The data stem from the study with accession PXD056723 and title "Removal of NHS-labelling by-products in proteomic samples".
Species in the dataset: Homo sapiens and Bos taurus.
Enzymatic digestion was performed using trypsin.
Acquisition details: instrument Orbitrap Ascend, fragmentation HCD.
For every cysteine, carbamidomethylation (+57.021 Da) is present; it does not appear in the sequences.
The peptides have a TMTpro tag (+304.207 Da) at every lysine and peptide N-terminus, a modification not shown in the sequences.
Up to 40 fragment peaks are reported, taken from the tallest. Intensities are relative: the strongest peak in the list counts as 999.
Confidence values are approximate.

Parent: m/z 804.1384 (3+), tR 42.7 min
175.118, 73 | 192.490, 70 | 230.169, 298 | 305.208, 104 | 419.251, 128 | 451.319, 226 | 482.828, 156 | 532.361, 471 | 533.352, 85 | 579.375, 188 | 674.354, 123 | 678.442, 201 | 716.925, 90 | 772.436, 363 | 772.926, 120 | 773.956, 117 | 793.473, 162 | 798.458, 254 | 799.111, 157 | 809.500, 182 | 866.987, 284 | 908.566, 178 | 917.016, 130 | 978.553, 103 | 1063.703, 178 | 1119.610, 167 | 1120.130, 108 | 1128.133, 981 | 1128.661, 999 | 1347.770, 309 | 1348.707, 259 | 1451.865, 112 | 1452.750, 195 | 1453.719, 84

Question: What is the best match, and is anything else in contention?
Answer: NLKVPSGQNADVQK
Match probability: 0.99
Other contenders: none found

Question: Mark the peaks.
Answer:
- y1, 451.319
- y2, 579.375
- y3, 678.442
- y4, 793.473
- y6, 978.553
- y10 2+, 674.354
- b1, 419.251
- b3 2+, 482.828
- b4, 1063.703
- b4 2+, 532.361
- b8 2+, 716.925
- b9 2+, 773.956
- b11 2+, 866.987
- parent-NH3 3+, 798.458

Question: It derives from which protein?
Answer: N-alpha-acetyltransferase 50 (NAA50, Q9GZZ1, Homo sapiens), residues 153 to 166.

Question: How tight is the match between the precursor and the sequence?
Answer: Calculated m/z 804.1460 implies an error of -9.4 ppm.

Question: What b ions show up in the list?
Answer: b1, b3, b4, b8, b9 and b11.